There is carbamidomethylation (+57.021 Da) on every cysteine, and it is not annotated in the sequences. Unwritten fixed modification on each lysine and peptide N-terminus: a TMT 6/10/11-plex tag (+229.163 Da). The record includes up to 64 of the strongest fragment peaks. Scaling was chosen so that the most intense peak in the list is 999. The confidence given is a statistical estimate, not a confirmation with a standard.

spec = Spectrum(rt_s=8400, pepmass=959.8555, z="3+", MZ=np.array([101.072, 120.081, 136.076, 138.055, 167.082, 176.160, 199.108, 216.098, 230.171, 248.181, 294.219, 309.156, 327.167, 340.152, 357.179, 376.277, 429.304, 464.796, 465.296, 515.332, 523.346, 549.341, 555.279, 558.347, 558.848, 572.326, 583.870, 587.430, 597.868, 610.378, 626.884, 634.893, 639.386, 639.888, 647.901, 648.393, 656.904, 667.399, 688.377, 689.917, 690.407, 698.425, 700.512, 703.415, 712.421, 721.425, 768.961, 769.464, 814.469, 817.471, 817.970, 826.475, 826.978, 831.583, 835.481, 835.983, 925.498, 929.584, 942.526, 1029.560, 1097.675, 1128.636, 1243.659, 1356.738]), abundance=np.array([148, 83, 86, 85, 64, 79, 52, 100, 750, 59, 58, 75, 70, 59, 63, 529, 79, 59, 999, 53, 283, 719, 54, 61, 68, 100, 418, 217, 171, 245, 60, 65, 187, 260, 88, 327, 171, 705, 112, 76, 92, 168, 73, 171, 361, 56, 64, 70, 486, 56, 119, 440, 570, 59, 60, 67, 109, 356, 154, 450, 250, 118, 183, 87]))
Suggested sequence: KLGGDVS[Phospho]PTQIDVSQFGSFK
Confidence: very high, 99%
PTMs: phosphorylation on S7; Molecular formula: C118[13C]12H209N27[15N]3O40P; Error: +5.3 ppm; Bond coverage: 13 of 19; Neutral mass: 2876.545 Da; Residues whose order the peaks leave open: G3-D5, V6-Q10
Fragment annotation: {"immonium Q": 101.072, "immonium F": 120.081, "internal-PT": 199.108, "internal-SQ": 216.098, "cleaved tag": 230.171, "b1^2": 294.219, "internal-PTQ-H2O": 309.156, "internal-PTQ": 327.167, "internal-QID": 357.179, "y1": 376.277, "b5^2": 465.296, "y2": 523.346, "b7-H3PO4^2": 549.341, "internal-PTQID": 555.279, "b1": 587.430, "b8-H3PO4^2": 597.868, "y3": 610.378, "b9-H3PO4^2": 648.393, "y4": 667.399, "b9-H2O^2": 688.377, "b2": 700.512, "b10-H3PO4^2": 712.421, "b11-H3PO4^2": 768.961, "b11-H3PO4^2 isotope": 769.464, "y5": 814.469, "b12-H3PO4^2": 826.475, "b12-H3PO4^2 isotope": 826.978, "y6-NH3": 925.498, "b5": 929.584, "y6": 942.526, "y7": 1029.560, "b7-H3PO4": 1097.675, "y8": 1128.636, "y9": 1243.659, "y10": 1356.738}

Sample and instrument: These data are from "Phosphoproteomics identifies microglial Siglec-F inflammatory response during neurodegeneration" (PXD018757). This sample is of Mus musculus origin. The protein sample was treated with trypsin for digestion. Method used for fragmentation: HCD.